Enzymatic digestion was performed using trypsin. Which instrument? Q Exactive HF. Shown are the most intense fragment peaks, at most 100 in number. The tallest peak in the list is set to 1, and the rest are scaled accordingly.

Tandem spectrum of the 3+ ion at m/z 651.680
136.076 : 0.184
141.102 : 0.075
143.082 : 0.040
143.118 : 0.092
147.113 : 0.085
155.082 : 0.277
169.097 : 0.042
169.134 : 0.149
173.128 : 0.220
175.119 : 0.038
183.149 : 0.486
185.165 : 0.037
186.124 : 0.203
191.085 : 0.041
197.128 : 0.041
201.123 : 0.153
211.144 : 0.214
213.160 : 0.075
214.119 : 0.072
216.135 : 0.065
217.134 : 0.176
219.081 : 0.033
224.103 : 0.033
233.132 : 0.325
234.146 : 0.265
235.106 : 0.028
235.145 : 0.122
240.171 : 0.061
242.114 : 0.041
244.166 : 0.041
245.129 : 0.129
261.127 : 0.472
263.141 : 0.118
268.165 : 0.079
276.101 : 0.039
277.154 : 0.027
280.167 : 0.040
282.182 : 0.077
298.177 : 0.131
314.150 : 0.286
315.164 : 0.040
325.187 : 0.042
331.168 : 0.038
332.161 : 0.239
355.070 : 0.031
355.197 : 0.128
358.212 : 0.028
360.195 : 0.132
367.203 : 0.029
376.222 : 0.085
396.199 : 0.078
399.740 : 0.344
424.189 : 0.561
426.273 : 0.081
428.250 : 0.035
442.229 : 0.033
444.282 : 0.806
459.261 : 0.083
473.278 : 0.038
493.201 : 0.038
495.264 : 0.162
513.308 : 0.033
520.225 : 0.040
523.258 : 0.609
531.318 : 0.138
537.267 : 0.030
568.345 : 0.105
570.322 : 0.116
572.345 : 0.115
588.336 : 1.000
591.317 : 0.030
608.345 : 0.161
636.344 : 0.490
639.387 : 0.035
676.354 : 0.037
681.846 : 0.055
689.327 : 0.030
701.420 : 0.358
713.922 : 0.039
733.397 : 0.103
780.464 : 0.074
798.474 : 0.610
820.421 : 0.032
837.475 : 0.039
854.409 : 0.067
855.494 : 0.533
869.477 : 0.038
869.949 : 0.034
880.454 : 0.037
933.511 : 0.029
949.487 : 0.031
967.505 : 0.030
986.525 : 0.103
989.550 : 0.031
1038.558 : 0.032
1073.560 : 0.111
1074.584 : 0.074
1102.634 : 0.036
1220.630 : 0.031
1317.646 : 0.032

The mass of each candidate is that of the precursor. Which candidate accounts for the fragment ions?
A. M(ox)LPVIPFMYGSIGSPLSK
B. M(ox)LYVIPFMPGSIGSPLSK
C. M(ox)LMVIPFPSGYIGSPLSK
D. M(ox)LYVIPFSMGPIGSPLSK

D
Matching b and y ions: 8 for A, 14 for B, 7 for C and 19 for D.

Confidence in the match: high, 99%
Peak annotations: y1+ at 147.113 | y2+ at 234.146 | y4+ at 444.282 | y5+ at 531.318 | y6+ at 588.336 | y7+ at 701.420 | y8+ at 798.474 | y8++ at 399.740 | y9+ at 855.494 | y9++ at 428.250 | y10+ at 986.525 | y11+ at 1073.560 | y12+ at 1220.630 | b2+ at 261.127 | b3+ at 424.189 | b4+ at 523.258 | b5+ at 636.344 | b6+ at 733.397 | b8+ at 967.505 | y2-H2O+ at 216.135 | y4-H2O+ at 426.273 | y5-H2O+ at 513.308 | y6-H2O+ at 570.322 | y8-H2O+ at 780.464 | y9-H2O+ at 837.475 | b2-CH4SO+ at 197.128 | b3-CH4SO+ at 360.195 | b4-CH4SO+ at 459.261 | b5-CH4SO+ at 572.345 | b8-H2O+ at 949.487 | a2+ at 233.132 | a3+ at 396.199 | a4+ at 495.264 | a5+ at 608.345 | int. GP at 155.082 | int. LS-CO at 173.128 | int. IP-CO at 183.149 | int. VI-CO at 185.165 | int. SM-CO at 191.085 | int. LS at 201.123 | int. IP at 211.144 | int. VI at 213.160 | int. PF-CO at 217.134 | int. SM at 219.081 | int. GSP-H2O at 224.103 | int. FS at 235.106 | int. YV-CO at 235.145 | int. GSP at 242.114 | int. PF at 245.129 | int. YV at 263.141 | int. GPI at 268.165 | int. SMG at 276.101 | int. LY at 277.154 | int. SPL-H2O at 280.167 | int. SPL at 298.177 | int. PFS-H2O at 314.150 | int. GPIG at 325.187 | int. PFS at 332.161 | int. PIGS at 355.197 | int. IPF at 358.212 | int. LYV at 376.222 | int. YVIP at 473.278 | int. PFSMG at 520.225 | immonium Y at 136.076